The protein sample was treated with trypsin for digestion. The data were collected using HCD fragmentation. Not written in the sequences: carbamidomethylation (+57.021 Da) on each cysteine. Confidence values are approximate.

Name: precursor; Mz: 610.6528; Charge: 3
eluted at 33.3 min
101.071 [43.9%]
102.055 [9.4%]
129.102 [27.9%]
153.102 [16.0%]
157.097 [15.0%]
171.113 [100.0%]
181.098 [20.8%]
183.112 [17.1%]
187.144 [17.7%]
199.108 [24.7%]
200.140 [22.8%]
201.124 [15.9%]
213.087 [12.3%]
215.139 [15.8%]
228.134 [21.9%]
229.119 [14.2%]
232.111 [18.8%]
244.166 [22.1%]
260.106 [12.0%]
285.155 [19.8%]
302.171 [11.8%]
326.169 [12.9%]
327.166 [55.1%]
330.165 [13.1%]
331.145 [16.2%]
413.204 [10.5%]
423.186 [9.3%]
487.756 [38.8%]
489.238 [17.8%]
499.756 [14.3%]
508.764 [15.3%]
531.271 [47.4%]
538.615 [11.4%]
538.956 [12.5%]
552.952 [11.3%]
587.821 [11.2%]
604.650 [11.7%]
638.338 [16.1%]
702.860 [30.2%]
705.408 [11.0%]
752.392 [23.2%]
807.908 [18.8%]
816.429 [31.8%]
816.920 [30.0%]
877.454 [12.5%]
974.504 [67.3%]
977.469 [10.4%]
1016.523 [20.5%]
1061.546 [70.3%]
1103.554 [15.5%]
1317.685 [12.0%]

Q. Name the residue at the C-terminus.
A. Lysine, i.e. K.

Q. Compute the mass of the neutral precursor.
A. Multiplying (m/z − 1.00728) by 3 gives a neutral mass of 1828.937 Da.

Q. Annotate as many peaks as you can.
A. 244.166 = y2; 705.408 = y6; 877.454 = y8; 974.504 = y9; 487.756 = y9^2; 1061.546 = y10; 531.271 = y10^2; 587.821 = y11^2; 638.338 = y12^2; 702.860 = y13^2; 752.392 = y14^2; 816.429 = y15^2; 199.108 = b2; 327.166 = b3; 129.102 = y1-H2O; 807.908 = y15-NH3^2; 181.098 = b2-H2O; 171.113 = a2; 604.650 = p-H2O^3; 183.112 = IS-H2O internal; 187.144 = TI-CO internal; 200.140 = VQ-CO internal; 201.124 = IS internal; 215.139 = TI internal; 228.134 = VQ internal; 229.119 = VE internal; 302.171 = TIS internal; 330.165 = VET internal; 101.071 = immonium Q; 102.055 = immonium E

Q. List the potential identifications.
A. (+42.01)-GVQVETISPGDGRTFPK
Estimated probability: 99%

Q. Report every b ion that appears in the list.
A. b2 and b3.